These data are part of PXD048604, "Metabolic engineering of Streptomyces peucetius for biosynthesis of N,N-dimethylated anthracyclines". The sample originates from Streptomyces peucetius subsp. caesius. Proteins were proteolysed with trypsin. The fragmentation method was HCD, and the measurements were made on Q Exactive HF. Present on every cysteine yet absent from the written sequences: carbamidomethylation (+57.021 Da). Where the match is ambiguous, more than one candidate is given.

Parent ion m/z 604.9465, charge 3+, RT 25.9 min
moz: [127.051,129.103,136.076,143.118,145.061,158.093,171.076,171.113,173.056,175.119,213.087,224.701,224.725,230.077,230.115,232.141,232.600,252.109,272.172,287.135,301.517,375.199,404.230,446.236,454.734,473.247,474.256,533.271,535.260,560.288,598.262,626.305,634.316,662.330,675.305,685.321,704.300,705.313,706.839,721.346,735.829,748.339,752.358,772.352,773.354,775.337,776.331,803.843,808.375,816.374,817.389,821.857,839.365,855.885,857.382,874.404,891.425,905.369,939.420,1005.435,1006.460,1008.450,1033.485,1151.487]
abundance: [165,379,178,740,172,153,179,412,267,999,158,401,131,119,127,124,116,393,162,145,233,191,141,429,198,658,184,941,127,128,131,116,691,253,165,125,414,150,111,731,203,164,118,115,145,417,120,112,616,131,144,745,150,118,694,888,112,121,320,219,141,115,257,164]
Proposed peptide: VAGDRYPDMSSTSAARE (99%)
Formula: C73H117N23O29S; Theoretical neutral mass: 1811.8108 Da; Error: +3.8 ppm; Explained intensity: 53%; Bond coverage: 11 of 16; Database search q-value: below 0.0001; Measured neutral mass: 1811.818 Da
Peak assignments: 533.271 y5, 874.404 b8, 821.857 y15++, 143.118 a2, 721.346 y7, 857.382 y16++, 634.316 y6, 808.375 y8, 446.236 y4, 171.113 b2, 939.420 y9, 173.056 int GD, 662.330 b6, 1005.435 b9, 735.829 y13++, 375.199 y3, 136.076 immonium Y, 145.061 int GD-CO, 675.305 b13-H2O++, 1151.487 y11, 213.087 int PD, 287.135 y2-NH3, 230.115 int SAA